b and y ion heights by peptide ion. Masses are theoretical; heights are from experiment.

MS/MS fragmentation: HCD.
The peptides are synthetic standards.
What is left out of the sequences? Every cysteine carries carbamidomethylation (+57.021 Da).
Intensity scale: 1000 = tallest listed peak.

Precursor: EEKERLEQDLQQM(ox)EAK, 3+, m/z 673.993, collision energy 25
mz = 147.113; relInt = 300; ann = y1,
mz = 218.150; relInt = 630; ann = y2,
mz = 259.092; relInt = 210; ann = b2,
mz = 347.193; relInt = 60; ann = y3,
mz = 375.676; relInt = 80; ann = y6++,
mz = 432.218; relInt = 60; ann = y7++,
mz = 457.733; relInt = 190; ann = b7++,
mz = 494.228; relInt = 220; ann = y4,
mz = 521.762; relInt = 80; ann = b8++,
mz = 553.761; relInt = 160; ann = y9++,
mz = 579.275; relInt = 800; ann = b9++,
mz = 622.286; relInt = 660; ann = y5,
mz = 635.817; relInt = 400; ann = b10++,
mz = 699.847; relInt = 390; ann = b11++,
mz = 750.345; relInt = 990; ann = y6,
mz = 752.875; relInt = 190; ann = y12++,
mz = 763.876; relInt = 170; ann = b12++,
mz = 785.415; relInt = 70; ann = b6,
mz = 817.396; relInt = 820; ann = y13++,
mz = 837.394; relInt = 80; ann = b13++,
mz = 863.429; relInt = 590; ann = y7,
mz = 881.444; relInt = 1000; ann = y14++,
mz = 901.915; relInt = 490; ann = b14++,
mz = 914.458; relInt = 220; ann = b7,
mz = 937.433; relInt = 330; ann = b15++,
mz = 978.456; relInt = 390; ann = y8,
mz = 1106.515; relInt = 180; ann = y9

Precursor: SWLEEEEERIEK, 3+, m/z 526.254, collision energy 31
mz = 147.113; relInt = 100; ann = y1,
mz = 274.119; relInt = 390; ann = b2,
mz = 276.155; relInt = 40; ann = y2,
mz = 387.203; relInt = 10; ann = b3,
mz = 466.738; relInt = 30; ann = y7++,
mz = 531.259; relInt = 130; ann = y8++,
mz = 545.341; relInt = 20; ann = y4,
mz = 595.780; relInt = 260; ann = y9++,
mz = 652.322; relInt = 1000; ann = y10++,
mz = 674.383; relInt = 30; ann = y5,
mz = 745.362; relInt = 20; ann = y11++,
mz = 803.426; relInt = 70; ann = y6,
mz = 932.468; relInt = 50; ann = y7,
mz = 1061.511; relInt = 160; ann = y8,
mz = 1190.554; relInt = 30; ann = y9

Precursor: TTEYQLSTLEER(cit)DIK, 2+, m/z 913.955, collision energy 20
mz = 147.113; relInt = 170; ann = y1,
mz = 203.103; relInt = 60; ann = b2,
mz = 260.197; relInt = 110; ann = y2,
mz = 332.145; relInt = 160; ann = b3,
mz = 375.224; relInt = 200; ann = y3,
mz = 495.209; relInt = 200; ann = b4,
mz = 532.309; relInt = 130; ann = y4,
mz = 623.267; relInt = 370; ann = b5,
mz = 661.352; relInt = 220; ann = y5,
mz = 666.854; relInt = 40; ann = y11++,
mz = 736.351; relInt = 580; ann = b6,
mz = 748.386; relInt = 160; ann = y12++,
mz = 790.394; relInt = 480; ann = y6,
mz = 812.907; relInt = 200; ann = y13++,
mz = 823.383; relInt = 160; ann = b7,
mz = 863.431; relInt = 30; ann = y14++,
mz = 903.478; relInt = 290; ann = y7,
mz = 924.431; relInt = 80; ann = b8,
mz = 1004.526; relInt = 360; ann = y8,
mz = 1037.515; relInt = 150; ann = b9,
mz = 1091.558; relInt = 1000; ann = y9,
mz = 1166.558; relInt = 110; ann = b10,
mz = 1204.642; relInt = 510; ann = y10,
mz = 1295.600; relInt = 60; ann = b11,
mz = 1332.701; relInt = 270; ann = y11,
mz = 1452.685; relInt = 60; ann = b12,
mz = 1495.764; relInt = 120; ann = y12,
mz = 1567.712; relInt = 40; ann = b13,
mz = 1624.807; relInt = 20; ann = y13,
mz = 1680.796; relInt = 70; ann = b14